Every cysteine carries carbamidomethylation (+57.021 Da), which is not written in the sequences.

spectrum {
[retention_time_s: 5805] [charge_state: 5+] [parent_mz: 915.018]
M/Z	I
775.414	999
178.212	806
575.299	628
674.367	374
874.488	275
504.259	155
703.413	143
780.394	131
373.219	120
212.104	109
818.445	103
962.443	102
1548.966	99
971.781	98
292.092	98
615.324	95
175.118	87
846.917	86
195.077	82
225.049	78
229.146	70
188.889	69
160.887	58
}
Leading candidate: NPDSSTTGPWCYTTDPTVRREECSIPVCGQDQVTVAMTPR at M+2
Match probability: 60%
Could also be: another sequence or form, probability 40%
Precursor neutral mass: 4570.054 Da (M+2 peak)
Fragment matches: 175.118 (y1), 195.077 (b2-NH3), 212.104 (b2), 373.219 (y3), 504.259 (y4), 575.299 (y5), 674.367 (y6), 775.414 (y7), 874.488 (y8)

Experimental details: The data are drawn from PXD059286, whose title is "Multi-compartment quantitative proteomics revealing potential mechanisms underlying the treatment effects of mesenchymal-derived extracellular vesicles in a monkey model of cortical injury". The sample comes from Macaca mulatta. The sample was digested using trypsin. Spectra were acquired by HCD fragmentation; the instrument was Orbitrap Fusion Lumos.